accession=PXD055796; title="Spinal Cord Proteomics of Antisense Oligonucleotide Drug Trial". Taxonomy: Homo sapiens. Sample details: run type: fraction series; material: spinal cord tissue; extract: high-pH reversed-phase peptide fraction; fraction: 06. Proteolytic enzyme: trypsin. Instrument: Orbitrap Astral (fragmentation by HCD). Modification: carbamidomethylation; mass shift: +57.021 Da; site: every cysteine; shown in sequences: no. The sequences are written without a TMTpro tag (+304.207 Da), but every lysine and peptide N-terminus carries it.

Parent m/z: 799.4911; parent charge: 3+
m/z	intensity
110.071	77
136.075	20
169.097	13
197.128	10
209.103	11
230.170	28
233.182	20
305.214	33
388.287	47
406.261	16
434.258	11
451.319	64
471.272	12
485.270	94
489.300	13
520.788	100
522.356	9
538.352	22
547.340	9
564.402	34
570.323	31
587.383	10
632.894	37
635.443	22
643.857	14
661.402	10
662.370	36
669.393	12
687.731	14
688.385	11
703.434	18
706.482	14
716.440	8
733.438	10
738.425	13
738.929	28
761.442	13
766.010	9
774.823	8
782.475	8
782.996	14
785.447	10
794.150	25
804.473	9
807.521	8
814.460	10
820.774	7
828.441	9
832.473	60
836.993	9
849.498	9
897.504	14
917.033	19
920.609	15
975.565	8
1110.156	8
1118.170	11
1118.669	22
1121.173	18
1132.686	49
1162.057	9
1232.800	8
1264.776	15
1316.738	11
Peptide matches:
  ELDVAKPDLTAALK (confidence 0.99)
Molecular formula: C90[13C]21H189N19[15N]6O31 | Matched intensity: 40% | Bond coverage: 12 of 13 | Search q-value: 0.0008 | Protein: Glial fibrillary acidic protein (GFAP, P14136) | Position in protein: 223-236 | Measured neutral mass: 2395.451 Da | Residues whose order the peaks leave open: P7-D8
What each peak is:
110.071	77	n/a
136.075	20	n/a
169.097	13	n/a
197.128	10	n/a
209.103	11	n/a
230.170	28	n/a
233.182	20	n/a
305.214	33	whole tag
388.287	47	n/a
406.261	16	a(1)
434.258	11	b(1)
451.319	64	y(1)
471.272	12	n/a
485.270	94	n/a
489.300	13	n/a
520.788	100	n/a
522.356	9	n/a
538.352	22	n/a
547.340	9	b(2)
564.402	34	y(2)
570.323	31	n/a
587.383	10	n/a
632.894	37	b(6)²⁺
635.443	22	y(3)
643.857	14	n/a
661.402	10	n/a
662.370	36	b(3)
669.393	12	n/a
687.731	14	n/a
688.385	11	n/a
703.434	18	n/a
706.482	14	y(4)
716.440	8	n/a
733.438	10	a(4)
738.425	13	n/a
738.929	28	b(8)²⁺
761.442	13	b(4)
766.010	9	n/a
774.823	8	n/a
782.475	8	n/a
782.996	14	y(9)²⁺
785.447	10	n/a
794.150	25	n/a
804.473	9	a(5)
807.521	8	y(5)
814.460	10	b(5)-H2O
820.774	7	n/a
828.441	9	n/a
832.473	60	b(5)
836.993	9	b(10)-H2O²⁺
849.498	9	n/a
897.504	14	n/a
917.033	19	b(12)²⁺
920.609	15	y(6)
975.565	8	n/a
1110.156	8	n/a
1118.170	11	n/a
1118.669	22	n/a
1121.173	18	n/a
1132.686	49	y(8)
1162.057	9	n/a
1232.800	8	n/a
1264.776	15	b(6)
1316.738	11	n/a